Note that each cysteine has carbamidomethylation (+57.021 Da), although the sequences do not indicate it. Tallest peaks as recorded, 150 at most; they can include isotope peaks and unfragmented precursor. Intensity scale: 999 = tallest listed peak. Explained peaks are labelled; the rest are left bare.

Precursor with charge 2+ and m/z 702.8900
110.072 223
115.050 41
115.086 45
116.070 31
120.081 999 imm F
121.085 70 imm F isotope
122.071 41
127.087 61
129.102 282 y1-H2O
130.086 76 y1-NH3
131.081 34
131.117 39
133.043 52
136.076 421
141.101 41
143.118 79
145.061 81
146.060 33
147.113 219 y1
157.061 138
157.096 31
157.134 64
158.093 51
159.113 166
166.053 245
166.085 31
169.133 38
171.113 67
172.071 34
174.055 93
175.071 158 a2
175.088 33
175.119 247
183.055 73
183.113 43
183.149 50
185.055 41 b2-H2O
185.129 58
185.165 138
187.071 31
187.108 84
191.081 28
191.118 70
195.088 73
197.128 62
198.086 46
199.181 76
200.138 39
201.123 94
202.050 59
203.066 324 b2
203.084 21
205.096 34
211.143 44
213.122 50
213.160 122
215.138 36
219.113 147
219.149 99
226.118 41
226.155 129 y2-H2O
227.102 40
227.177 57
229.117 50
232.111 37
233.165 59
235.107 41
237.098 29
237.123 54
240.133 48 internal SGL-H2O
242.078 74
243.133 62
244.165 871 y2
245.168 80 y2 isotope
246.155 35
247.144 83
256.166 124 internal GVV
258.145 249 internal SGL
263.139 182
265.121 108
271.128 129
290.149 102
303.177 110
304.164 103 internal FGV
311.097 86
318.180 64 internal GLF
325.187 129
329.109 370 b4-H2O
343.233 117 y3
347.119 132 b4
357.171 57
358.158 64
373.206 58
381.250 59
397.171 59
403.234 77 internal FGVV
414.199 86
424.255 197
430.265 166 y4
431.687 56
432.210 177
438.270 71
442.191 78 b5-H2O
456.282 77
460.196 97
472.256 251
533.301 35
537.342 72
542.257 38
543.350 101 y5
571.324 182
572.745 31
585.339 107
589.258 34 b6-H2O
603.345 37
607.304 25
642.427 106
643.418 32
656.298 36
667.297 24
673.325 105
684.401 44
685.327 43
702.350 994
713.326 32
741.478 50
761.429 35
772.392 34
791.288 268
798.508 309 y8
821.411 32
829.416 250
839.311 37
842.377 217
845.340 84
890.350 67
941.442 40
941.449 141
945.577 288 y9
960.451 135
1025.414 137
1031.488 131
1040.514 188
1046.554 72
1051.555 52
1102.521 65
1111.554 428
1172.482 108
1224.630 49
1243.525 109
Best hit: SDSGLFGVVLSVPK (almost certain)
Explained intensity: 32% | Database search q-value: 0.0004 | Order not shown by the fragments: S1-D2, S3-G4, G7-V9

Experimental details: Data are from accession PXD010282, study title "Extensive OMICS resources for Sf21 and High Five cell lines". The study covers Spodoptera frugiperda and Trichoplusia ni. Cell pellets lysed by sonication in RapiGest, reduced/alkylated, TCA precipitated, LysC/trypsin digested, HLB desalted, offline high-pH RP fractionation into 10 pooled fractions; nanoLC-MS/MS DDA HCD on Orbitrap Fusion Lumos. Experimental condition: strain: Sf21; material: cells; extract: tryptic peptides, high pH reversed-phase prefractionated; method: MaxQuant Andromeda peak list, HCD FTMS. Enzymatic digestion was performed using trypsin. Note that fragments of known charge are reported as if singly charged.